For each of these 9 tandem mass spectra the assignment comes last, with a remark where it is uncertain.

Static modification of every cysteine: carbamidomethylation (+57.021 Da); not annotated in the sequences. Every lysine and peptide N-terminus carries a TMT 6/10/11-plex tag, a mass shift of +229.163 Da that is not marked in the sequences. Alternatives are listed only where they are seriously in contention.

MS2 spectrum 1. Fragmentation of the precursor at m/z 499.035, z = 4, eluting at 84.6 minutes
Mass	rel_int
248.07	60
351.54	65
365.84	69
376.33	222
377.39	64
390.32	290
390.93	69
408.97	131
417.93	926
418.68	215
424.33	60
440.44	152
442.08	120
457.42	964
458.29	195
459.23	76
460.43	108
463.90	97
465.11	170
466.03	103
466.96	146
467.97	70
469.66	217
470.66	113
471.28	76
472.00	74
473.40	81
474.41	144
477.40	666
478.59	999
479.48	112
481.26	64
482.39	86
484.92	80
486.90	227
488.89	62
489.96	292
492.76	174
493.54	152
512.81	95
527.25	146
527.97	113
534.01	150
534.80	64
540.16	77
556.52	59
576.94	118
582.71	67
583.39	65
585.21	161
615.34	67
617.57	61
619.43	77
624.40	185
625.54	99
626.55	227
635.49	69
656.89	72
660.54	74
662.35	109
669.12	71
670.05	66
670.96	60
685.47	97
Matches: unassigned
Observed mass: 1992.111 Da

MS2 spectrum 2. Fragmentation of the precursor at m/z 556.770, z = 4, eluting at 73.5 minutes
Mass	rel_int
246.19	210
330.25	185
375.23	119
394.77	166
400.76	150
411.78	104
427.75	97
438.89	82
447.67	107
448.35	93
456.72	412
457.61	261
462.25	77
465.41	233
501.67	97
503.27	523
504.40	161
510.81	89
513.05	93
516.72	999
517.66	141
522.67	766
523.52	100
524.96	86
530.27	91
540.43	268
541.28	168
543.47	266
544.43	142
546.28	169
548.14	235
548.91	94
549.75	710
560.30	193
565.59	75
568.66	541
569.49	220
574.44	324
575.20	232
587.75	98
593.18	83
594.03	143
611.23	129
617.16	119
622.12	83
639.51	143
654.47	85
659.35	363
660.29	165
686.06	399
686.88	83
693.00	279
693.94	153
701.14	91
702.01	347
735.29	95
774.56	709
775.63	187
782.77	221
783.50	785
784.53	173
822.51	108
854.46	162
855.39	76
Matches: none found
Observed mass: 2223.051 Da

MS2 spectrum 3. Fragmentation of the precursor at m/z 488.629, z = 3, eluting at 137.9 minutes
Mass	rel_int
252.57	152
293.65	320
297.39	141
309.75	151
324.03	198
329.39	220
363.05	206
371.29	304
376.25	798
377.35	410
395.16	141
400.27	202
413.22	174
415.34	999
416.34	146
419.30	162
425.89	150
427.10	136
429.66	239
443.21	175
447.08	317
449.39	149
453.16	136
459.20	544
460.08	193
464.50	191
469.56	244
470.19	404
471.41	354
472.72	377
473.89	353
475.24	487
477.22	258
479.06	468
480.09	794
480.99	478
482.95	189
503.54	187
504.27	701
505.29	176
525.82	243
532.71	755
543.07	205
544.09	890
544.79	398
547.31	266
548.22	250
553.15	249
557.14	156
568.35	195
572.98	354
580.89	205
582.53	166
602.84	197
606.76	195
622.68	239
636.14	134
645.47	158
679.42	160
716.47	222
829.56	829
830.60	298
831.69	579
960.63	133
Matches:
* MILEIMQK [tentative, 40%]
Observed mass: 1462.865 Da
Annotation:
y1	376.25
b5²⁺	415.34
prec-H2O³⁺	482.95
y2	504.27
y2 M+1	505.29
b7²⁺	544.79
b4	716.47
b5	829.56
b5 M+1	830.60
b6	960.63

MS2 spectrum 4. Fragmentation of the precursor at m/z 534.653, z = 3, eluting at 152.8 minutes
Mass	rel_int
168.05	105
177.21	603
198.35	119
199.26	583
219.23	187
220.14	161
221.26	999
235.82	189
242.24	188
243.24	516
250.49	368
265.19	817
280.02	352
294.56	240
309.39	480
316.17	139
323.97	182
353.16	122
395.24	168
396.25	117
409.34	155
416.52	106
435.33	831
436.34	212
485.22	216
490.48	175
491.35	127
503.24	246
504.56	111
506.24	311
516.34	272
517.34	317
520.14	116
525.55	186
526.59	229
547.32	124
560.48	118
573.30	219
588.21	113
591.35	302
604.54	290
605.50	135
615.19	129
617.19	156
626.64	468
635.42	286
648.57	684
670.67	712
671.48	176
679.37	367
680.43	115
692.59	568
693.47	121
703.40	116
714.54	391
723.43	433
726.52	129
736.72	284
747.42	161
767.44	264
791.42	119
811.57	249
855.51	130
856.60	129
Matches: unassigned
Observed mass: 1600.937 Da

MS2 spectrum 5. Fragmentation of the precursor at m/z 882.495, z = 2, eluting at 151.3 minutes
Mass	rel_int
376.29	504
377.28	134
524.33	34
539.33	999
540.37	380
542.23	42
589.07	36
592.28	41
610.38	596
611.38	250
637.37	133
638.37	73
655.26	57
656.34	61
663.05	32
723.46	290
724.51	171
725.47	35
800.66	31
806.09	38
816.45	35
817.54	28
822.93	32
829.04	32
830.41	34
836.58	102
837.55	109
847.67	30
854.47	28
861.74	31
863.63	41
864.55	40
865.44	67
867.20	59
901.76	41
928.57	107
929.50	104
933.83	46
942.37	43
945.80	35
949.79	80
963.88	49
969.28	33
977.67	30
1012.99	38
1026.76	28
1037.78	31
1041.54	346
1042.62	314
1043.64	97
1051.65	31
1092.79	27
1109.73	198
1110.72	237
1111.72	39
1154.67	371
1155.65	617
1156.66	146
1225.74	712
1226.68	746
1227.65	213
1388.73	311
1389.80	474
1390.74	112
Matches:
* RHSISAGTDAYK [tentative, 40%]
Observed mass: 1762.975 Da
Annotation:
y1	376.29
y1 M+1	377.28
y2	539.33
y2 M+1	540.37
y3 or b3	610.38
b4	723.46
b4 M+1	724.51
b6-H2O	863.63
y6-H2O	865.44
y8	1041.54
y9	1154.67
b10	1225.74
b11	1388.73

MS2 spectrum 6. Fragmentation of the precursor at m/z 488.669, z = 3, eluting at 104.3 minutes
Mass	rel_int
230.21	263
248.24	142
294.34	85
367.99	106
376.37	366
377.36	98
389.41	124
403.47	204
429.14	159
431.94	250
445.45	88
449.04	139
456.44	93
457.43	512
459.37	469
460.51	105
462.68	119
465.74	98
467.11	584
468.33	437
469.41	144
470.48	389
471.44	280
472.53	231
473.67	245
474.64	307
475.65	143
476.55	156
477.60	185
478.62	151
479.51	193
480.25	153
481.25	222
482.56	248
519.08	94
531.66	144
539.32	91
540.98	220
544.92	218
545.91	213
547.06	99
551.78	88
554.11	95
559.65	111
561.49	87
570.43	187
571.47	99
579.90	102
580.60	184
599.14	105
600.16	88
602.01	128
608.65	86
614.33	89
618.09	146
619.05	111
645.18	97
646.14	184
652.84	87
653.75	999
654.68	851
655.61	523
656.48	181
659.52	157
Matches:
* KFAGLLK [tentative, 40%]
Observed mass: 1462.985 Da
Annotation:
y1	376.37
y1 M+1	377.36
b4²⁺	431.94
b6²⁺	544.92
y4	659.52

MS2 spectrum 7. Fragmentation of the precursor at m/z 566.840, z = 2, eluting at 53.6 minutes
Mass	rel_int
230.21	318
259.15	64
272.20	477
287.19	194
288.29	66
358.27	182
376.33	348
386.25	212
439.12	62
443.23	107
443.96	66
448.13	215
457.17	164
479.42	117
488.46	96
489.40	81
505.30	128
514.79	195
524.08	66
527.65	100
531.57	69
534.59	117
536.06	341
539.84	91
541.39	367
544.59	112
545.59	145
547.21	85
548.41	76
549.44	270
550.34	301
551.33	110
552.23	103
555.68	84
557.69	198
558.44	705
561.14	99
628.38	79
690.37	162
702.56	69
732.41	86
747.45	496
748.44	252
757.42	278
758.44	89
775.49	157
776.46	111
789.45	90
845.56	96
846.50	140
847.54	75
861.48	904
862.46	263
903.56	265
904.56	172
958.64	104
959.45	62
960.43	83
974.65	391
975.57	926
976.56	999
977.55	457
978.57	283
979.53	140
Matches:
* GVGGQEK [tentative, 55%]
Observed mass: 1131.665 Da
Annotation:
a1	259.15
b1	287.19
a2 or y1-H2O	358.27
y1	376.33
b2	386.25
b3	443.23
y2	505.30
b5	628.38
y4	690.37
y5	747.45
y5 M+1	748.44
b6	757.42
b6 M+1	758.44
y6	846.50
y6 M+1	847.54

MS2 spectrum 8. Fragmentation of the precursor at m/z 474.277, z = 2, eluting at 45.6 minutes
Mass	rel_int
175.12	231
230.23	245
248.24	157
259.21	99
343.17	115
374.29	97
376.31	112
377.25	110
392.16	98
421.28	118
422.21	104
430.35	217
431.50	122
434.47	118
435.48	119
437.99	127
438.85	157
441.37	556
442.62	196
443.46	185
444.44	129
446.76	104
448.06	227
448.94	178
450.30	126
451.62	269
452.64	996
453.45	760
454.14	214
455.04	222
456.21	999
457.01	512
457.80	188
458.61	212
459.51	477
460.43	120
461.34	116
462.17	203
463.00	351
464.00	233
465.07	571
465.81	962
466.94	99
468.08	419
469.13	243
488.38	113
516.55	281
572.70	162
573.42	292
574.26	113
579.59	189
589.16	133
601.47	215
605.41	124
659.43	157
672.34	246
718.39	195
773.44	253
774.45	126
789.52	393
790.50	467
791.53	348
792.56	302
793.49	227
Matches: none found
Observed mass: 946.539 Da

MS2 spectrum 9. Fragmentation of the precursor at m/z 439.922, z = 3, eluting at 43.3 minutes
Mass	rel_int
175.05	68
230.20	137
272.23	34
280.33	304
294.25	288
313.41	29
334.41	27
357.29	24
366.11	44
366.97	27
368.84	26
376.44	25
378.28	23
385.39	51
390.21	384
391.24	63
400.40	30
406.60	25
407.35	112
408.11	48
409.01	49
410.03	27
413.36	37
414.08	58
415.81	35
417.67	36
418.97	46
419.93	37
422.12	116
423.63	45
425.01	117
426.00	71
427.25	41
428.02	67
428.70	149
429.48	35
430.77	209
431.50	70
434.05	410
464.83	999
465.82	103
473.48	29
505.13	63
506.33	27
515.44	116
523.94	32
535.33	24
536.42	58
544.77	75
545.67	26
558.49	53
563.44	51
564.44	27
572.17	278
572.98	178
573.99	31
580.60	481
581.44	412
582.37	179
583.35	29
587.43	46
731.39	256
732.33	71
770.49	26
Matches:
* KPEDTNR [fair, 65%]
Observed mass: 1316.744 Da
Annotation:
y1	175.05
b1²⁺	294.25
y3	390.21
y3 M+1	391.24
b3²⁺	407.35
prec-H2O³⁺	434.05
b4²⁺	464.83
b5²⁺	515.44
b6²⁺	572.17
b1	587.43
y6	731.39
y6 M+1	732.33

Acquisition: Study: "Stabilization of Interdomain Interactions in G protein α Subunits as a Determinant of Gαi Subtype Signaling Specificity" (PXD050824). Sample species: Homo sapiens. The digest was prepared with trypsin. Note that the data were acquired on Orbitrap Fusion with CID fragmentation. Fragments were measured at unit resolution, so match them within 0.5 m/z.